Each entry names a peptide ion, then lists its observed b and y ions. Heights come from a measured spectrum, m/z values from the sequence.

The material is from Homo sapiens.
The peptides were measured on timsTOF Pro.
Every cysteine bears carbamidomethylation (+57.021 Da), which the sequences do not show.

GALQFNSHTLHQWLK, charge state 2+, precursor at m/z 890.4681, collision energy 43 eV
> 446.276, 196 y3
> 517.277, 803 b5
> 574.335, 764 y4
> 631.320, 862 b6
> 711.394, 999 y5
> 824.478, 568 y6
> 1062.584, 411 y8
> 1149.616, 783 y9

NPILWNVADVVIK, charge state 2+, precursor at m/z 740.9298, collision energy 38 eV
> 212.103, 293 b2
> 260.197, 161 y2
> 325.187, 999 b3
> 359.265, 383 y3
> 438.271, 467 b4
> 458.334, 150 y4
> 573.361, 490 y5
> 624.350, 323 b5
> 644.398, 233 y6
> 738.393, 299 b6
> 743.466, 640 y7
> 837.462, 239 b7
> 857.509, 550 y8
> 1043.588, 353 y9
> 1156.672, 407 y10
> 1221.663, 66 b11

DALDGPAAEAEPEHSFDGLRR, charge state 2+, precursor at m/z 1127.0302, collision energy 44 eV
> 501.326, 719 y4
> 569.257, 659 b6
> 640.294, 999 b7
> 1040.453, 919 b11
> 1137.506, 240 b12